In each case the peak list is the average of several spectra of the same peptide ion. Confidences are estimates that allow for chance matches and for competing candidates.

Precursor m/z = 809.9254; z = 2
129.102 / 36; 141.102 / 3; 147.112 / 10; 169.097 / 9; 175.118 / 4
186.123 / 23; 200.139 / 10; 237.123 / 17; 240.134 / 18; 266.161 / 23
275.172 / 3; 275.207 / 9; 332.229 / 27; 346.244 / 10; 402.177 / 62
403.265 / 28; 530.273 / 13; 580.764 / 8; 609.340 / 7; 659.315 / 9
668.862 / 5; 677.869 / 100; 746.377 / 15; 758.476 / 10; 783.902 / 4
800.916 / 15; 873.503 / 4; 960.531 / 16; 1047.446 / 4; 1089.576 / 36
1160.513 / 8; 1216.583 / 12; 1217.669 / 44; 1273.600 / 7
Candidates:
1. TYHKESDE(+57.02)LIAKK	medium, 80%
2. TYHKESDELIAK(+57.02)K	very low, 15%
Too few site-determining ions to place the modification firmly.
Species: Escherichia coli
Fragment annotation for the leading candidate: 129.10 is y1-H2O, 147.11 is y1, 200.14 is internal AK, 237.12 is a2, 266.16 is internal HK, 275.21 is y2, 346.24 is y3, 402.18 is b3, 530.27 is b4, 580.76 is b9²⁺, 609.34 is y10²⁺, 659.32 is b5, 668.86 is y11-H2O²⁺, 677.87 is y11²⁺, 758.48 is y6, 800.92 is precursor-H2O²⁺, 873.50 is y7, 960.53 is y8, 1047.45 is b8, 1089.58 is y9, 1160.51 is b9, 1217.67 is y10, 1273.60 is b10

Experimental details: This sample is of Escherichia coli origin. The technique used to fragment the peptides was HCD.